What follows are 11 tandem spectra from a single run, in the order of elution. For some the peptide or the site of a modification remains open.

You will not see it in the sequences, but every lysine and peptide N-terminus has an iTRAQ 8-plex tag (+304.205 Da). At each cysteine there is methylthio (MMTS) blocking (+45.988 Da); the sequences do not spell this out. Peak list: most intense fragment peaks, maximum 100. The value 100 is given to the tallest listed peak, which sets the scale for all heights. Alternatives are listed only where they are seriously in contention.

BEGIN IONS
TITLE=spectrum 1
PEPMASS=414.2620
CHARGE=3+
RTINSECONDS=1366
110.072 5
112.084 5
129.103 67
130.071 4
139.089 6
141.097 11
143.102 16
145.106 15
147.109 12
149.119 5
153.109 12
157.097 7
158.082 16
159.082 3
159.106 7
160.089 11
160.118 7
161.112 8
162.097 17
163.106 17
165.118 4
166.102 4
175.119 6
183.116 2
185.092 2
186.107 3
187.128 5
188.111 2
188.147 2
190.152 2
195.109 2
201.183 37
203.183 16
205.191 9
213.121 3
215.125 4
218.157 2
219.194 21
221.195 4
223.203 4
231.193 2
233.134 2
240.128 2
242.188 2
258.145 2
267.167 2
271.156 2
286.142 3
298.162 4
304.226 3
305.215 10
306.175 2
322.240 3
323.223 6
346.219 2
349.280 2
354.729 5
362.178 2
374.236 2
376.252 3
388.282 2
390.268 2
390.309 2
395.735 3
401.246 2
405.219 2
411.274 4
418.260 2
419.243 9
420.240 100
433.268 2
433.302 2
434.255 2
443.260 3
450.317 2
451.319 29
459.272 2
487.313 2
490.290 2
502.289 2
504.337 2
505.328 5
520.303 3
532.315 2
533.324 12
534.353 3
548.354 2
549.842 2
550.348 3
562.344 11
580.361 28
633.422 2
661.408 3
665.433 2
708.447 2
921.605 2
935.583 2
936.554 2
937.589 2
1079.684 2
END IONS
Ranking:
1. DILLIGHR: 65%
Measured neutral mass: 1239.764 Da
Assigned peaks: 175.12 = y1+ +R; 708.45 = y6+; 354.73 = y6++; 411.27 = y7++ +I; 420.24 = b1+ +D; 533.32 = b2+ +I; 233.13 = y4-NH3++; 346.22 = y6-NH3++; 505.33 = a2+; 110.07 = imm H; 305.22 = intact tag

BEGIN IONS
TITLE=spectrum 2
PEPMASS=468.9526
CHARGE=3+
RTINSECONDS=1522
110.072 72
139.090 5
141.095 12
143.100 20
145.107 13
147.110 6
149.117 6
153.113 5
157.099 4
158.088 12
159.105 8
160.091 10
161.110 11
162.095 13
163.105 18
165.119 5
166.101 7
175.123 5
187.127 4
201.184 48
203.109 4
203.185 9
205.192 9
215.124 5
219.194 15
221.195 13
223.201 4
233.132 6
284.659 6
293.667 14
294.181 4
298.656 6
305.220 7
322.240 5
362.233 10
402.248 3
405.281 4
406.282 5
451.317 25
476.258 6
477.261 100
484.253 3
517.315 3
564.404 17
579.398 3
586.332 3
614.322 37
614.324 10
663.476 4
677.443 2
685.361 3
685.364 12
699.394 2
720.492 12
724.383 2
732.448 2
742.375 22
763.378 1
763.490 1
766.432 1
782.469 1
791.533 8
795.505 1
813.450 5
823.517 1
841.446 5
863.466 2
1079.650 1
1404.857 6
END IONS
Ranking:
1. GDHAGVLK: 99%
Precursor mass error: +1.0 ppm; Intensity explained: 46%; Cleavages seen: 7 of 7; Taxon: Homo sapiens; Measured neutral mass: 1403.836 Da
Assigned peaks: 451.32 = y1+ +K; 564.40 = y2+ +L; 663.48 = y3+ +V; 720.49 = y4+ +G; 791.53 = y5+ +A; 362.23 = b1+ +G; 477.26 = b2+ +D; 614.32 = b3+ +H; 685.36 = b4+ +A; 742.38 = b5+ +G; 841.45 = b6+ +V; 298.66 = b3-H2O++; 586.33 = a3+; 813.45 = a6+; 110.07 = imm H

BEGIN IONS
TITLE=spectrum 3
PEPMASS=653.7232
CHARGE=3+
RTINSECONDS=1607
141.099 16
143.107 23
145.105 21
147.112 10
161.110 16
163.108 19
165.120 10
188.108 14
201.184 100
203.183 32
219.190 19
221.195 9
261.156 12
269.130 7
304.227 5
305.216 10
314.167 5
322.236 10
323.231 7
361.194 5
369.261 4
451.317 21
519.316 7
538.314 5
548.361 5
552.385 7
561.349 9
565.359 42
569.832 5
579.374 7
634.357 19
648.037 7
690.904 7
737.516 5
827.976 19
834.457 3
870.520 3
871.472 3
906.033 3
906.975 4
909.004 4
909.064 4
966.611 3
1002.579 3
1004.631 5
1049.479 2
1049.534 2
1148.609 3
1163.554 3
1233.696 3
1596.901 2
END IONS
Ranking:
1. KGQSEEIQK: 90%
Precursor mass error: -4.4 ppm; Intensity explained: 12%; Cleavages seen: 5 of 8; Taxon: Homo sapiens; Measured neutral mass: 1958.148 Da
Assigned peaks: 451.32 = y1+ +K; 579.37 = y2+ +Q; 737.52 = b1+ +K; 369.26 = b1++; 569.83 = b5++; 634.36 = b6++ +E; 690.90 = b7++ +I; 1148.61 = y7-NH3+

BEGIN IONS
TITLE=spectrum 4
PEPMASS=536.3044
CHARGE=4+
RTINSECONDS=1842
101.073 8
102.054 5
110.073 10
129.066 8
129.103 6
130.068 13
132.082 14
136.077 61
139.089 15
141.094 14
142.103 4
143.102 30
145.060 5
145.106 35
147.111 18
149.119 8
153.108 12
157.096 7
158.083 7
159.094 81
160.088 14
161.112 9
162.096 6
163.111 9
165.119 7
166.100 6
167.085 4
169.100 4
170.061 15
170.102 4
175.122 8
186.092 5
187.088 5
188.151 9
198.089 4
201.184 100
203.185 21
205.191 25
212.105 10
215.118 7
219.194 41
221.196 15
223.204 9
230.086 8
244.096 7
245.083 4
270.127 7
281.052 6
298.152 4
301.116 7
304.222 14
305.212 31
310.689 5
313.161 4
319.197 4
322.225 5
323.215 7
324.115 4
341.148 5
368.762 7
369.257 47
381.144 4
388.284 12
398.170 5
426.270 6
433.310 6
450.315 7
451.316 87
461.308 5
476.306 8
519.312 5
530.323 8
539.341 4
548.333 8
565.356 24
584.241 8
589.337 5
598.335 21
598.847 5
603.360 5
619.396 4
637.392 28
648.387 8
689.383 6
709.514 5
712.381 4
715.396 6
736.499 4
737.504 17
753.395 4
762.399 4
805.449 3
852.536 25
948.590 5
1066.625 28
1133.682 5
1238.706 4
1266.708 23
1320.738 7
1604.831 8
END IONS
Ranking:
1. KPNEGADGQWK: 99%
Precursor mass error: -5.2 ppm; Intensity explained: 27%; Cleavages seen: 7 of 10; Taxon: Homo sapiens; Measured neutral mass: 2141.188 Da
Assigned peaks: 451.32 = y1+ +K; 637.39 = y2+ +W; 319.20 = y2++; 737.50 = b1+ +K; 369.26 = b1++; 948.59 = b3+ +PN; 603.36 = b6++ +EGA; 1320.74 = b7+ +D; 689.38 = b8++ +G; 753.40 = b9++ +Q; 310.69 = y2-NH3++; 805.45 = y4-NH3+; 530.32 = b4-H2O++; 709.51 = a1+; 102.05 = imm E; 159.09 = imm W; 305.21 = intact tag

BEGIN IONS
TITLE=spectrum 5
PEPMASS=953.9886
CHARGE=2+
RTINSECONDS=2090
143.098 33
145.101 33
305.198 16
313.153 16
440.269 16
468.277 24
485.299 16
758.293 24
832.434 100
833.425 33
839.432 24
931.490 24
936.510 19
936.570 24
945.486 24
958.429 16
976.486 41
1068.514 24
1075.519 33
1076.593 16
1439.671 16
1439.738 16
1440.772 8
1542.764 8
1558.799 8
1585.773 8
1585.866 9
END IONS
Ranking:
1. YNEQHVPGSPFTAR: 90%
Precursor mass error: -0.7 ppm; Intensity explained: 39%; Cleavages seen: 4 of 13; Taxon: Homo sapiens; Measured neutral mass: 1905.963 Da
Assigned peaks: 832.43 = y8+; 931.49 = y9+ +V; 468.28 = b1+ +Y; 839.43 = b4+ +NEQ; 976.49 = b5+ +H; 1542.76 = b11-H2O+; 945.49 = p-NH3++

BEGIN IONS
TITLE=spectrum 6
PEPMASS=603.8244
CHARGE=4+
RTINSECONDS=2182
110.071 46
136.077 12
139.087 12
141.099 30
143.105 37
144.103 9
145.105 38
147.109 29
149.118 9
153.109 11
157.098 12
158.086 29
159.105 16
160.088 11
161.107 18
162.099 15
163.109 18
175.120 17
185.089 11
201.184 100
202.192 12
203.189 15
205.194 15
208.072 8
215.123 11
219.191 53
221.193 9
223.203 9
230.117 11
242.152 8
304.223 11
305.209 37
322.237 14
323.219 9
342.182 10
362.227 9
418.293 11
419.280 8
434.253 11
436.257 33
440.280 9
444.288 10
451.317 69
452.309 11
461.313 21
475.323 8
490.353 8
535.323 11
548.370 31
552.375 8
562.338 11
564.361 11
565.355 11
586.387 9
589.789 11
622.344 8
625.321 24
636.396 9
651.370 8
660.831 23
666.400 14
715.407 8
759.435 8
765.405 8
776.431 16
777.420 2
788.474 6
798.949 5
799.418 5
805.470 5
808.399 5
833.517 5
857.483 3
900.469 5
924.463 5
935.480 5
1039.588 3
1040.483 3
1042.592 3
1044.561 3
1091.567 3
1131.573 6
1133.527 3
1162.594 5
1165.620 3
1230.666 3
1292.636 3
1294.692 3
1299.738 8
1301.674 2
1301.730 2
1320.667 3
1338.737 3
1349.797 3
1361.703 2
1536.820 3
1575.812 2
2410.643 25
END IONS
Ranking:
1. GREEWESAALQNANTK: 90%
Precursor mass error: +1.3 ppm; Intensity explained: 14%; Cleavages seen: 8 of 15; Taxon: Homo sapiens; Measured neutral mass: 2411.268 Da
Assigned peaks: 451.32 = y1+ +K; 552.38 = y2+ +T; 666.40 = y3+ +N; 776.43 = b4+; 1091.57 = b6+ +WE; 589.79 = b7++ +S; 625.32 = b8++ +A; 1320.67 = b9+ +A; 660.83 = b9++; 490.35 = a2+

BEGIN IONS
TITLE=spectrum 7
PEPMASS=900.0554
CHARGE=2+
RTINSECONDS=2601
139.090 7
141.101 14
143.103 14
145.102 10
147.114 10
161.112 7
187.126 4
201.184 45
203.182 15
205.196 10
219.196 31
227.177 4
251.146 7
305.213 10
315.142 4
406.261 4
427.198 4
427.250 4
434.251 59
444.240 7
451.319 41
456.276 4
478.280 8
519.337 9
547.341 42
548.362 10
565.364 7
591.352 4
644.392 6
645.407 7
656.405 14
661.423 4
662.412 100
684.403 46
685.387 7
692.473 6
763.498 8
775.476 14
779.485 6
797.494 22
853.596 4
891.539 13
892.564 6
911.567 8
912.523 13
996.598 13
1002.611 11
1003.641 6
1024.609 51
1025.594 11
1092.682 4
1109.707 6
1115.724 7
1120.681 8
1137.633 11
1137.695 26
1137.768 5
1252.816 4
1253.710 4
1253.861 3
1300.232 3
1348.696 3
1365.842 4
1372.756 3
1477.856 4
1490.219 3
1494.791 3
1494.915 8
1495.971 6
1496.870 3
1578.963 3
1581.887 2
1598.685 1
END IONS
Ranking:
1. ELHINLIPNK: 99%
Precursor mass error: +2.0 ppm; Intensity explained: 56%; Cleavages seen: 8 of 9; Measured neutral mass: 1798.096 Da
Assigned peaks: 451.32 = y1+ +K; 565.36 = y2+ +N; 662.41 = y3+ +P; 1002.61 = y6+ +NLI; 1115.72 = y7+ +I; 1365.84 = y9+ +LH; 434.25 = b1+ +E; 547.34 = b2+ +L; 684.40 = b3+ +H; 797.49 = b4+ +I; 1024.61 = b6+ +NL; 1137.70 = b7+ +I; 779.49 = b4-H2O+; 1120.68 = b7-NH3+; 406.26 = a1+; 519.34 = a2+; 656.41 = a3+; 1109.71 = a7+; 891.54 = p-NH3++; 227.18 = int. LI; 478.28 = int. LHIN; 305.21 = intact tag

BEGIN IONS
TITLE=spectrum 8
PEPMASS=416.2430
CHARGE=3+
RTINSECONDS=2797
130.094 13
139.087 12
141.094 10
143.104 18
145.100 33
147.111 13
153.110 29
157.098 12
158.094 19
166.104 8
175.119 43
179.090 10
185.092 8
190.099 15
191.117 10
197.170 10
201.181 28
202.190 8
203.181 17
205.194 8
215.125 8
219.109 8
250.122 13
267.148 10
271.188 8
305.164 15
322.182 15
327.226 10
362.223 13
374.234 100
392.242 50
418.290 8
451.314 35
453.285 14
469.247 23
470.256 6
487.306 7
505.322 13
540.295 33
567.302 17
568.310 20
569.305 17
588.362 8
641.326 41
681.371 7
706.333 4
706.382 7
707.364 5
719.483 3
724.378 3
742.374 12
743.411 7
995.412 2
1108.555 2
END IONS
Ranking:
1. SLTTAFFR: 99%
Precursor mass error: +3.8 ppm; Intensity explained: 32%; Cleavages seen: 7 of 7; Measured neutral mass: 1245.707 Da
Assigned peaks: 175.12 = y1+ +R; 322.18 = y2+ +F; 469.25 = y3+ +F; 540.30 = y4+ +A; 641.33 = y5+ +T; 742.37 = y6+ +T; 392.24 = b1+ +S; 505.32 = b2+ +L; 158.09 = y1-NH3+; 305.16 = y2-NH3+; 724.38 = y6-H2O+; 487.31 = b2-H2O+; 588.36 = b3-H2O+

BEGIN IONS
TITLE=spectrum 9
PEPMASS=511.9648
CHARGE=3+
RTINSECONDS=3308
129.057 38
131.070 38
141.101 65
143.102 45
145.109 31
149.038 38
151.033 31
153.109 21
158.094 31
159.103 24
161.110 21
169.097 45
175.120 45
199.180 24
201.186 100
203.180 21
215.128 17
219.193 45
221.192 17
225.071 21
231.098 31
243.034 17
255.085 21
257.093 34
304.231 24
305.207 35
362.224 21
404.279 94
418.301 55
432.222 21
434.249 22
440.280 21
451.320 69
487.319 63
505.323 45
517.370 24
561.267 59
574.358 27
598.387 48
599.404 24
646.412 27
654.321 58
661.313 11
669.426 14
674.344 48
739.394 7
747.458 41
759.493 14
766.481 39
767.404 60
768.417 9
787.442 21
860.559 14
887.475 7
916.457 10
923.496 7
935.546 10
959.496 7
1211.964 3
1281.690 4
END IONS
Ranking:
1. VLTELLEQER: 99%
Precursor mass error: +0.6 ppm; Intensity explained: 21%; Cleavages seen: 8 of 9; Taxon: Homo sapiens; Measured neutral mass: 1532.873 Da
Assigned peaks: 175.12 = y1+ +R; 432.22 = y3+ +QE; 561.27 = y4+ +E; 674.34 = y5+ +L; 787.44 = y6+ +L; 916.46 = y7+ +E; 404.28 = b1+ +V; 517.37 = b2+ +L; 747.46 = b4+ +TE; 158.09 = y1-NH3+

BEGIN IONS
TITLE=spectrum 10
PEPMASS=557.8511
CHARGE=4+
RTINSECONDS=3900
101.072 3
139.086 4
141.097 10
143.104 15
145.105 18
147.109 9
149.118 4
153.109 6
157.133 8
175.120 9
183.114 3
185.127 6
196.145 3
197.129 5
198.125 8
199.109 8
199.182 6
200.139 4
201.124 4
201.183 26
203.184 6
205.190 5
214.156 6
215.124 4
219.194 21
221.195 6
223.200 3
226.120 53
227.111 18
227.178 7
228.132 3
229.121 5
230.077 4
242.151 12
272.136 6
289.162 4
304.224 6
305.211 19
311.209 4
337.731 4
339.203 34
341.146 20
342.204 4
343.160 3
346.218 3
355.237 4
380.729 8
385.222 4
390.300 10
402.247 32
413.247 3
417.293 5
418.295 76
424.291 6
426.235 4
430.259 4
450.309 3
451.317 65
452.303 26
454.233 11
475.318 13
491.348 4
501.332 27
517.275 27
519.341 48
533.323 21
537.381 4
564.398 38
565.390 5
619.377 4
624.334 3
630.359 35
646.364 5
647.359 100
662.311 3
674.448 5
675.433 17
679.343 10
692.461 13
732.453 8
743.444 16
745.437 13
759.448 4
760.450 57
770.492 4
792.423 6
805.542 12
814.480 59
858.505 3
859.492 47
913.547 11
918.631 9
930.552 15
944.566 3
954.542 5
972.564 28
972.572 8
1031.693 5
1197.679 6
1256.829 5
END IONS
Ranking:
1. ITPENLPQILLQLK: 99%
Precursor mass error: -0.5 ppm; Intensity explained: 38%; Cleavages seen: 11 of 13; Taxon: Homo sapiens; Measured neutral mass: 2227.375 Da
Assigned peaks: 451.32 = y1+ +K; 564.40 = y2+ +L; 692.46 = y3+ +Q; 805.54 = y4+ +L; 918.63 = y5+ +L; 1031.69 = y6+ +I; 1256.83 = y8+ +PQ; 418.30 = b1+ +I; 519.34 = b2+ +T; 745.44 = b4+ +PE; 859.49 = b5+ +N; 972.56 = b6+ +L; 1197.68 = b8+ +PQ; 674.45 = y3-H2O+; 675.43 = y3-NH3+; 501.33 = b2-H2O+; 954.54 = b6-H2O+; 390.30 = a1+; 491.35 = a2+; 944.57 = a6+; 339.20 = int. LPQ; 341.15 = int. PEN; 679.34 = int. PENLPQ; 101.07 = imm Q; 305.21 = intact tag

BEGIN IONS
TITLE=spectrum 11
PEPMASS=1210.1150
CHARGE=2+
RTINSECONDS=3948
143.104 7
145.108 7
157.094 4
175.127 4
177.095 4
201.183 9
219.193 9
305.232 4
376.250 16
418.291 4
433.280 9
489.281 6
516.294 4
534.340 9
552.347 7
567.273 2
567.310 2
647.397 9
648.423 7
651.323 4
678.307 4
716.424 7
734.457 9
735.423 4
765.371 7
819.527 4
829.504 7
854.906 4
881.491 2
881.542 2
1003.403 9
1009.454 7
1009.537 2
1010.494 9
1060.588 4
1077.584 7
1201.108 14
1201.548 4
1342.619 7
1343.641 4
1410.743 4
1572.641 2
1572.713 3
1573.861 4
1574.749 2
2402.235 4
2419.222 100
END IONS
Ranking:
1. AGTLSITEFADMLSGNAGGFR: 90%
Precursor mass error: -0.1 ppm; Intensity explained: 47%; Cleavages seen: 6 of 20; Taxon: Homo sapiens; Measured neutral mass: 2418.215 Da
Assigned peaks: 765.37 = y8+; 1342.62 = y13+; 1572.71 = y15+ +TE; 376.25 = b1+ +A; 647.40 = b4+ +GTL; 1410.74 = b11+; 716.42 = b5-H2O+; 829.50 = b6-H2O+; 1201.11 = p-H2O++; 2419.22 = p+

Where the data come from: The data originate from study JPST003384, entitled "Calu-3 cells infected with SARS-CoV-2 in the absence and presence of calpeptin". In terms of species, the sample is from Homo sapiens. Sample conditions: strain: Calu-3; material: cells. The proteins were cleaved with trypsin. The data come from TripleTOF 5600.